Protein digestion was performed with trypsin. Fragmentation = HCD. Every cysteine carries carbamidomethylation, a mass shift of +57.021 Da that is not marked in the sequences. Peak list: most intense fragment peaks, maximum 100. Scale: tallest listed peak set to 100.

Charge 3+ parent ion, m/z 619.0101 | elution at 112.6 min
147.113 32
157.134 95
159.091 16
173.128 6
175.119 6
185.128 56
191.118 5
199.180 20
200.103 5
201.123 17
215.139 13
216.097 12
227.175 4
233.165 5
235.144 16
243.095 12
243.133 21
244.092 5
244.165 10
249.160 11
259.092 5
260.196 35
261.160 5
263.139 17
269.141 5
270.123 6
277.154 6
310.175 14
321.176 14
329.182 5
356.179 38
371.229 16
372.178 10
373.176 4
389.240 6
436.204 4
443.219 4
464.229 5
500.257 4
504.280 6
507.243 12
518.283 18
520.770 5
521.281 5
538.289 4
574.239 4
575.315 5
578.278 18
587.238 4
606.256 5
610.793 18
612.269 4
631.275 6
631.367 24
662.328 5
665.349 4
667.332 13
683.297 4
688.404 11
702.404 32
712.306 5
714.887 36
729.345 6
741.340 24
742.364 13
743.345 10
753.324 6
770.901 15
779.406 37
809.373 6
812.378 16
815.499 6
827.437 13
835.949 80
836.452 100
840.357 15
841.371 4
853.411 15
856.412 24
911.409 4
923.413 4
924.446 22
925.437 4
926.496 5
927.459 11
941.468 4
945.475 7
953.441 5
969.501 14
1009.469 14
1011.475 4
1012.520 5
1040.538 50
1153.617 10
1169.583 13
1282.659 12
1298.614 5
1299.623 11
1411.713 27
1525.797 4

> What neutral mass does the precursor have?
Applying (m/z − 1.00728) × 3 yields 1854.008 Da.

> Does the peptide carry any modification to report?
No.

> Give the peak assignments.
147.113 is y1; 157.134 is a2; 185.128 is b2; 199.180 is internal-LL-CO; 215.139 is internal-LE-CO; 216.097 is internal-EN-CO; 227.175 is internal-LL; 243.133 is internal-LE; 244.092 is internal-EN; 259.092 is internal-EE; 260.196 is y2; 371.229 is y3-H2O; 372.178 is internal-LEE; 389.240 is y3; 518.283 is y4; 520.770 is b9 2+; 521.281 is y9-NH3 2+; 631.367 is y5; 665.349 is y11 2+; 702.404 is y6; 714.887 is y12 2+; 770.901 is y13-NH3 2+; 779.406 is y13 2+; 815.499 is y7; 827.437 is y14-NH3 2+; 835.949 is y14 2+; 836.452 is y14 2+ M+1; 926.496 is b8; 1040.538 is b9; 1153.617 is b10

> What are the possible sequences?
ALLEVRDENLALEELK
P(correct): 99%

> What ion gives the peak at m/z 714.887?
For m/z 714.887, the assignment is y12 2+: the last 12 residues (VRDENLALEELK), charge 2+.

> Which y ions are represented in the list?
y1, y2, y3, y4, y5, y6, y7, y11, y12, y13 and y14.

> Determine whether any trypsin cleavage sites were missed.
1; cleavage was missed after R6.